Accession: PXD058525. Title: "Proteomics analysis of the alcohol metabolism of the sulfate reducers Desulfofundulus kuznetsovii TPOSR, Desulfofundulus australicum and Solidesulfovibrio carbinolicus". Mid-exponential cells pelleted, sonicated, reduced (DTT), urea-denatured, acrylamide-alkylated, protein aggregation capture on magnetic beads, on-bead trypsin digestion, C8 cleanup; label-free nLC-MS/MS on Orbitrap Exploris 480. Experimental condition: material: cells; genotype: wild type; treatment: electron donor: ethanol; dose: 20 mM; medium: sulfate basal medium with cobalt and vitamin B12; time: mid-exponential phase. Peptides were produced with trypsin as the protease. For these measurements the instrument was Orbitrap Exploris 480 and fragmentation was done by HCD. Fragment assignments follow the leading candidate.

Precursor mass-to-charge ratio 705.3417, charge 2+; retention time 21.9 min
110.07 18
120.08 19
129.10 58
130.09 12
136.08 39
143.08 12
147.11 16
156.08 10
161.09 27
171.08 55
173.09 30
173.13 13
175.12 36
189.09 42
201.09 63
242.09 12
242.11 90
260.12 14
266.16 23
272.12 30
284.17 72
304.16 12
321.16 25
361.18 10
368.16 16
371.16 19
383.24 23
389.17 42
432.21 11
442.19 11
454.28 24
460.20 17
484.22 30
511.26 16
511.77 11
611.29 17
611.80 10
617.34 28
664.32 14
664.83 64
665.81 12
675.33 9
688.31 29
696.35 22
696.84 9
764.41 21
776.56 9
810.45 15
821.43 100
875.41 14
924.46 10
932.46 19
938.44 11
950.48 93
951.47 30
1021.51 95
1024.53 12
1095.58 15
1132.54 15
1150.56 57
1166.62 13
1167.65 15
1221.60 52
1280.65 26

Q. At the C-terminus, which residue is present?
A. K, that is, lysine.

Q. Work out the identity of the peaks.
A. immonium H = 110.07; immonium F = 120.08; y1-H2O+ = 129.10; y1-NH3+ = 130.09; immonium Y = 136.08; y1+ = 147.11; a2+ = 161.09; b2-H2O+ = 171.08; internal-TA = 173.09; b2+ = 189.09; internal-AE = 201.09; b3-H2O+ = 242.11; b3+ = 260.12; y2-H2O+ = 266.16; internal-AEA = 272.12; y2+ = 284.17; a4+ = 361.18; internal-GFY = 368.16; b4-H2O+ = 371.16; y3+ = 383.24; b4+ = 389.17; a5+ = 432.21; b5-H2O+ = 442.19; y4+ = 454.28; b5+ = 460.20; y9++ = 511.26; y5+ = 617.34; y6+ = 764.41; y7+ = 821.43; y8-H2O+ = 932.46; y8+ = 950.48; y9+ = 1021.51; y10-H2O+ = 1132.54; y10+ = 1150.56; y11+ = 1221.60

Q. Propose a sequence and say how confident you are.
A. STAEAEGFYAVHK
Probability correct: 99%

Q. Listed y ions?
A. y1, y2, y3, y4, y5, y6, y7, y8, y9, y10 and y11.